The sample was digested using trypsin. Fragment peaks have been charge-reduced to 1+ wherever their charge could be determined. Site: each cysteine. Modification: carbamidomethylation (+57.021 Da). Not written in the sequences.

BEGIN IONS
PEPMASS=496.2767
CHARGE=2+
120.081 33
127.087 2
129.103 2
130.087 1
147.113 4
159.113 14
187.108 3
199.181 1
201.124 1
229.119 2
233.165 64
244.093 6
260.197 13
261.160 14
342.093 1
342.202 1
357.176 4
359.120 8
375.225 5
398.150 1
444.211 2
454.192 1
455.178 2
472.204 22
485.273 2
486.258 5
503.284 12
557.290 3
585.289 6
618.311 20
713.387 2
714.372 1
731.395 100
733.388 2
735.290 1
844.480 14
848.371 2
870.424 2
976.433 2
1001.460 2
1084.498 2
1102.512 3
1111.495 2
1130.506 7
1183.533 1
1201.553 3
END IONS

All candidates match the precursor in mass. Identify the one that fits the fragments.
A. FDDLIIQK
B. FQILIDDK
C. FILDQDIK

The answer is C. Matched b and y ions: 2 for A, 2 for B and 8 for C.

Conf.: firm
Labelled peaks:
| m/z | ion |
|---|---|
| 120.081 | imm. F |
| 129.103 | y1-H2O |
| 130.087 | y1-NH3 |
| 147.113 | y1 |
| 201.124 | int(LD-CO) |
| 229.119 | int(LD) |
| 233.165 | a2 |
| 244.093 | int(DQ) |
| 260.197 | y2 |
| 261.160 | b2 |
| 342.202 | int(ILD) |
| 357.176 | int(LDQ) |
| 359.120 | int(DQD) |
| 375.225 | y3 |
| 472.204 | int(LDQD) |
| 485.273 | y4-H2O |
| 486.258 | y4-NH3 |
| 503.284 | y4 |
| 618.311 | y5 |
| 713.387 | y6-H2O |
| 714.372 | y6-NH3 |
| 731.395 | y6 |
| 844.480 | y7 |